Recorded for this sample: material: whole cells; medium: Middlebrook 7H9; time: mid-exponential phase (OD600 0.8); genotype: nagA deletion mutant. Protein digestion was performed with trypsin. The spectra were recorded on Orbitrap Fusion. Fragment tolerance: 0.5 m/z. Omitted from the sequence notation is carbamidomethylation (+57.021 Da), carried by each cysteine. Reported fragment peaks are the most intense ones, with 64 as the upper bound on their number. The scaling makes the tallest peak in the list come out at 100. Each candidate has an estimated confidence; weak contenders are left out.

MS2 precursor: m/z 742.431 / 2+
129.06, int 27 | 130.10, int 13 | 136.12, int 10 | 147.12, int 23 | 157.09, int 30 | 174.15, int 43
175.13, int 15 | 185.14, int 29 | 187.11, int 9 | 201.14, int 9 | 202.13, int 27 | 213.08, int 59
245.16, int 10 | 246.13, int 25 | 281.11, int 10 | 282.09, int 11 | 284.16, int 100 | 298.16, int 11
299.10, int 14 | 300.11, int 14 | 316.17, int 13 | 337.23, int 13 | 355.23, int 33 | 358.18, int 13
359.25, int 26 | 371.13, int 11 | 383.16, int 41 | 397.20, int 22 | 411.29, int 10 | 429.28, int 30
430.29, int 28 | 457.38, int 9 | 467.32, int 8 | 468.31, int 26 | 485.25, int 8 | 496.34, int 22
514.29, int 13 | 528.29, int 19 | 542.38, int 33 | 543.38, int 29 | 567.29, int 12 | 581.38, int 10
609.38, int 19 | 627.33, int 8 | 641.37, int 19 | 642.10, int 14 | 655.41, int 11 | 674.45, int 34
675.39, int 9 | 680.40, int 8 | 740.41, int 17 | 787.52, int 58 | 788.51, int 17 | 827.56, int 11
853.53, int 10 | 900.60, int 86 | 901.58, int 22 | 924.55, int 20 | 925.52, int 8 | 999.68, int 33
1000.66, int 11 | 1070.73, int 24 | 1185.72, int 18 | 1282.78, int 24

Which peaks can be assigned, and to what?
147.12 -> y_1 +K; 246.13 -> y_2 +V; 359.25 -> y_3 +I; 430.29 -> y_4 +A; 543.38 -> y_5 +L; 674.45 -> y_6 +M; 787.52 -> y_7 +L; 900.60 -> y_8 +L; 999.68 -> y_9 +V; 1070.73 -> y_10 +A; 1185.72 -> y_11 +D; 1282.78 -> y_12 +P; 642.10 -> y_12 2+; 202.13 -> b_2 +NS; 299.10 -> b_3 +P; 485.25 -> b_5 +DA; 129.06 -> y_1-H2O; 185.14 -> b_2-NH3; 281.11 -> b_3-H2O; 282.09 -> b_3-NH3; 397.20 -> b_4-NH3; 567.29 -> b_6-NH3; 680.40 -> b_7-NH3; 924.55 -> b_9-NH3; 174.15 -> a_2; 675.39 -> y_6 isotope; 788.51 -> y_7 isotope; 901.58 -> y_8 isotope; 925.52 -> b_9-NH3 isotope; 1000.66 -> y_9 isotope

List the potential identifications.
NSPDAVLLMLAIVK 99%

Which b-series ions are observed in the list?
b2, b3 and b5.